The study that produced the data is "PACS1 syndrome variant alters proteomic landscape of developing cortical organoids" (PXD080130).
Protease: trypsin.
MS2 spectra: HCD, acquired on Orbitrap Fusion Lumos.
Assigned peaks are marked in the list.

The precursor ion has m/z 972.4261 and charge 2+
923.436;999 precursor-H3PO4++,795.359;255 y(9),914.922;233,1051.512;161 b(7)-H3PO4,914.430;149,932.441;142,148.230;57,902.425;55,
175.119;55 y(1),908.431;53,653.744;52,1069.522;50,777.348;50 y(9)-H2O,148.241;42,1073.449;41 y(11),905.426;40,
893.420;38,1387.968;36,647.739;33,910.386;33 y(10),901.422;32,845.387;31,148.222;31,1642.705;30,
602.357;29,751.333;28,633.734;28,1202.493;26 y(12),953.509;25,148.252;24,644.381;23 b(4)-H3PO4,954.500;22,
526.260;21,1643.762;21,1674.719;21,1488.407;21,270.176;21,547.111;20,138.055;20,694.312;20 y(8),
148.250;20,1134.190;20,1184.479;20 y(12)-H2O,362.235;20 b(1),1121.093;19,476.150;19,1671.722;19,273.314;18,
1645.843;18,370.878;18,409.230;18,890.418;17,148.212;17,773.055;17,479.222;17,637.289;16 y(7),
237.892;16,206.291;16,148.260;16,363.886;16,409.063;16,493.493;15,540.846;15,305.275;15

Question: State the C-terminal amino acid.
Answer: Arginine, R.

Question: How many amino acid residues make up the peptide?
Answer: Number of residues: 16.

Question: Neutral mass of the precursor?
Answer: Result 1942.838 Da; calc: (m/z − 1.00728) × 2.

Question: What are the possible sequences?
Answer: [TMTpro]-GGS[Phospho]REYDTGGGSSSSR
Match confidence: 0.99